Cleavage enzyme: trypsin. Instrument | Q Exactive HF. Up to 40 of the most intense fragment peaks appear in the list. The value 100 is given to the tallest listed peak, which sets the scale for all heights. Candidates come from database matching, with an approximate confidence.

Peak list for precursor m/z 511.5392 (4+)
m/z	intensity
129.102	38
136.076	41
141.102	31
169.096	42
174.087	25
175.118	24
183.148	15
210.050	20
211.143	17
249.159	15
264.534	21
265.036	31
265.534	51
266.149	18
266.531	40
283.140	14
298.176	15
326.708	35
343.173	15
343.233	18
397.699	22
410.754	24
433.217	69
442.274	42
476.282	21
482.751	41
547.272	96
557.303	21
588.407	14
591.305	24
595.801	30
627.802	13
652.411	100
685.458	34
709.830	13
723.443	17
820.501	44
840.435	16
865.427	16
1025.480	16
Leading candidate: TGNRHDLAVEPPAPTVLKK
P(correct): 90%
Alternative assignments: nothing close
Formula: C90H151N27O27 | Monoisotopic mass: 2042.1273 Da | Mass error: +0.2 ppm | Intensity explained: 34% | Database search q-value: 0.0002
Interpreted peaks: 129.102 y1-18, 266.149 internal-PPA, 298.176 internal-PTV, 343.233 y6^2, 397.699 b7^2, 433.217 b8^2, 482.751 b9^2, 547.272 b10^2, 588.407 y5, 595.801 b11^2, 685.458 y6, 865.427 b8
Looks chimeric with: RADITPANVDTVTR, 3+, precursor 510.27. Ions: 175.118 y1, 343.173 b3, 476.282 y4, 557.303 b5, 591.305 y5